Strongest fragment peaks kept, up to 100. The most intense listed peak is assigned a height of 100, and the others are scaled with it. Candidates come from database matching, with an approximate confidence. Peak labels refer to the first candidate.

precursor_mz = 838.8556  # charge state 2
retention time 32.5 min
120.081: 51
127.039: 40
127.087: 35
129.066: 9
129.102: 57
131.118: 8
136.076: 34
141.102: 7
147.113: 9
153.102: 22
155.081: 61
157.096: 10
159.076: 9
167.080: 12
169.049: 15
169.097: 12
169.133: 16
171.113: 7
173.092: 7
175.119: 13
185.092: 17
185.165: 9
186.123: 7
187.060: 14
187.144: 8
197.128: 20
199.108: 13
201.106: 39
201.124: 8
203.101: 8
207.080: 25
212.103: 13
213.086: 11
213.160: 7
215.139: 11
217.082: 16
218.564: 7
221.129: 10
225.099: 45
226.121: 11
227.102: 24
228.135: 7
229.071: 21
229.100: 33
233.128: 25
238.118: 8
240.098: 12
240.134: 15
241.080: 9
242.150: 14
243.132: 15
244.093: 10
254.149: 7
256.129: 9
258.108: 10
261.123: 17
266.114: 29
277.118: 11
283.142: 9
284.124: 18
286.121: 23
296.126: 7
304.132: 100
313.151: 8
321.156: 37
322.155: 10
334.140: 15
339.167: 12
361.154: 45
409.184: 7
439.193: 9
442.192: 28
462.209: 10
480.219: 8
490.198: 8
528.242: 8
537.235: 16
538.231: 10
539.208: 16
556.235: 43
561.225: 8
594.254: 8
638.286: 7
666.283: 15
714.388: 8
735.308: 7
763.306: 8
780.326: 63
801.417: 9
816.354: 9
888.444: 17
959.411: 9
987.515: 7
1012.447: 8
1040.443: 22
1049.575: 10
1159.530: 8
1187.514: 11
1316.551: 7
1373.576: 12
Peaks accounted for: 207.08: y(2), 304.13: y(3), 361.15: y(4), 490.20: y(5), 225.10: b(2), 322.16: b(3), 409.18: b(4), 480.22: b(5), 666.28: b(7), 780.33: b(8), 439.19: b(9)²⁺, 1040.44: b(10), 1187.51: b(11), 594.25: b(11)²⁺, 1316.55: b(12), 1373.58: b(13), 286.12: y(3)-H2O, 462.21: b(5)-H2O, 763.31: b(8)-NH3, 638.29: a(7), 1012.45: a(10), 238.12: internal-PSA-H2O, 240.10: internal-AGE-H2O, 256.13: internal-PSA, 258.11: internal-AGE, 266.11: internal-EGP-H2O, 284.12: internal-EGP, 313.15: internal-PSAG, 334.14: internal-FEG, 442.19: internal-PSAGE, 537.24: internal-PYFE, 556.24: internal-PSAGEN, 120.08: Imm-F, 136.08: Imm-Y
Leading candidate: SHPSAGENPYFEGPMG - 0.99
Elemental formula: C73H101N19O25S
Theoretical neutral mass: 1675.6937 Da
Precursor error: +1.8 ppm
Backbone bonds with an ion: 12 of 15
Specificity: one end was not made by the enzyme
Residues whose order the peaks leave open: S1-H2, G6-E7, M15-G16

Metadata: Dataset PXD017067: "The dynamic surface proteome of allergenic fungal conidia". The protease here was trypsin. Acquisition was done on Q Exactive.